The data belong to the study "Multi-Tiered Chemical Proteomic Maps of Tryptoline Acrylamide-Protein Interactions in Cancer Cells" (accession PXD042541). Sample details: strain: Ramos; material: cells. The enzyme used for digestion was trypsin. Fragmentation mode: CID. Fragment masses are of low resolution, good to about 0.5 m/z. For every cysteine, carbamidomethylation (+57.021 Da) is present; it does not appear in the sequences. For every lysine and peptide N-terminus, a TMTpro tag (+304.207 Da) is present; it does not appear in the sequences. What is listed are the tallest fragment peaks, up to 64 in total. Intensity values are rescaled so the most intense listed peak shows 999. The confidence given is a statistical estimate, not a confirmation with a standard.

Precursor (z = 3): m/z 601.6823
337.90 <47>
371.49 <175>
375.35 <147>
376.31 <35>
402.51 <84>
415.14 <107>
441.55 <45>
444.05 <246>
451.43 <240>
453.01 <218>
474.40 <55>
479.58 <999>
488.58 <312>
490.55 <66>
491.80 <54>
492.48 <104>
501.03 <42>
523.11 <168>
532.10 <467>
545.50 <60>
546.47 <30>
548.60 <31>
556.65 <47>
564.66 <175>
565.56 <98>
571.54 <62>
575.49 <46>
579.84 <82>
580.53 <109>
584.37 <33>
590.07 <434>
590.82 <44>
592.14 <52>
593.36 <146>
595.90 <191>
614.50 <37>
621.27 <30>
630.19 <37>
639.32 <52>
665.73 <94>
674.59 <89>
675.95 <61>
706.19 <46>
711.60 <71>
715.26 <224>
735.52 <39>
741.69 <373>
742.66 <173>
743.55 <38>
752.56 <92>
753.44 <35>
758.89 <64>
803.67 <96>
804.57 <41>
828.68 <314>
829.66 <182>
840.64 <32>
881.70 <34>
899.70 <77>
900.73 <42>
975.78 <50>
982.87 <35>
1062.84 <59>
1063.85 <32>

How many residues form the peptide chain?
Length: 15 residues.

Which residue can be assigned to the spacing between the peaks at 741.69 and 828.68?
Gap: 86.99 | Match: serine (S) | Residue mass: 87.03

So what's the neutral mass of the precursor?
It is 1802.025 Da, since (m/z − 1.00728) × 3 gives that value.

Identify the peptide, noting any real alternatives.
QGLAETASPVAVSLR, 99%

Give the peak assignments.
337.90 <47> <n/a>
371.49 <175> <y(7)^2>
375.35 <147> <y(3)>
376.31 <35> <y(3) isotope>
402.51 <84> <b(5)^2>
415.14 <107> <y(8)^2>
441.55 <45> <n/a>
444.05 <246> <n/a>
451.43 <240> <n/a>
453.01 <218> <b(6)^2>
474.40 <55> <y(4)>
479.58 <999> <b(7)-H2O^2>
488.58 <312> <b(7)^2>
490.55 <66> <b(2)>
491.80 <54> <n/a>
492.48 <104> <n/a>
501.03 <42> <y(10)^2>
523.11 <168> <b(8)-H2O^2>
532.10 <467> <b(8)^2>
545.50 <60> <y(5)>
546.47 <30> <n/a>
548.60 <31> <n/a>
556.65 <47> <n/a>
564.66 <175> <n/a>
565.56 <98> <n/a>
571.54 <62> <n/a>
575.49 <46> <a(3)>
579.84 <82> <n/a>
580.53 <109> <b(9)^2>
584.37 <33> <n/a>
590.07 <434> <n/a>
590.82 <44> <n/a>
592.14 <52> <n/a>
593.36 <146> <n/a>
595.90 <191> <parent-H2O^3>
614.50 <37> <n/a>
621.27 <30> <n/a>
630.19 <37> <b(10)^2>
639.32 <52> <n/a>
665.73 <94> <b(11)^2>
674.59 <89> <b(4)>
675.95 <61> <n/a>
706.19 <46> <n/a>
711.60 <71> <n/a>
715.26 <224> <b(12)^2>
735.52 <39> <n/a>
741.69 <373> <y(7)>
742.66 <173> <y(7) isotope>
743.55 <38> <n/a>
752.56 <92> <n/a>
753.44 <35> <n/a>
758.89 <64> <n/a>
803.67 <96> <b(5)>
804.57 <41> <b(5) isotope>
828.68 <314> <y(8)>
829.66 <182> <y(8) isotope>
840.64 <32> <n/a>
881.70 <34> <n/a>
899.70 <77> <y(9)>
900.73 <42> <y(9) isotope>
975.78 <50> <b(7)>
982.87 <35> <n/a>
1062.84 <59> <b(8)>
1063.85 <32> <b(8) isotope>